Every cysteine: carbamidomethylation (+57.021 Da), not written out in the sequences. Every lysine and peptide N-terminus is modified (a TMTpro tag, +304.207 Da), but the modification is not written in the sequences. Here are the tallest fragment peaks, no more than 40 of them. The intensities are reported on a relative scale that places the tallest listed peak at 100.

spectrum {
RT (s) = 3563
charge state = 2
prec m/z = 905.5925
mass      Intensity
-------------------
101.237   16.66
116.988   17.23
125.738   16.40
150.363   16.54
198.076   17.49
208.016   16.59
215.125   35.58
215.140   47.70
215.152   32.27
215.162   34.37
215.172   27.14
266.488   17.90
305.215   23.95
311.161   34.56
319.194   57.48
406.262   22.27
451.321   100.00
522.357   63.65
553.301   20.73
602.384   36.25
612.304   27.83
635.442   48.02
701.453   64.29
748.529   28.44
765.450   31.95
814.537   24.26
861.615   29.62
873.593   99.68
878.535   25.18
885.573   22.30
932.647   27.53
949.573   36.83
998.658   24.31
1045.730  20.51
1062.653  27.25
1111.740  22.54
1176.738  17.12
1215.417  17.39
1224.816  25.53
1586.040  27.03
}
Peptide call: TM[+15.9949]LVLALLLAK 0.99
Modifications: oxidation on M2
Molecular formula: C72[13C]14H154N14[15N]4O20S
Theoretical neutral mass: 1809.1659 Da
Bonds covered: 9 of 10
Protein match: BH3-interacting domain death agonist (BID, P55957)
Protein positions: 147-157
Taxon: Homo sapiens
Observed mass: 1809.170 Da
Order not shown by the fragments: L3-V4
Fragment ions: y1 (451.321), y2 (522.357), y3 (635.442), y4 (748.529), y5 (861.615), y6 (932.647), y7 (1045.730), b1 (406.262), b2 (553.301), b4 (765.450), b5 (878.535), b6 (949.573), b7 (1062.653), b3-CH4SO (602.384), b4-CH4SO (701.453), b5-CH4SO (814.537), b6-CH4SO (885.573), b7-CH4SO (998.658), b8-CH4SO (1111.740), parent-CH4SO(2+) (873.593), whole tag (305.215)

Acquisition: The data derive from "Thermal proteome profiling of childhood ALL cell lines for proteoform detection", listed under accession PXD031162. The sample comes from Homo sapiens. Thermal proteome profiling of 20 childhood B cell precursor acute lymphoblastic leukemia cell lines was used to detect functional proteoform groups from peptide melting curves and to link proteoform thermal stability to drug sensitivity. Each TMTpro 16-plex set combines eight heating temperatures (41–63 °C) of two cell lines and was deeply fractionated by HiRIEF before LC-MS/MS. enzyme=trypsin. Run on Q Exactive HF, fragmented with HCD.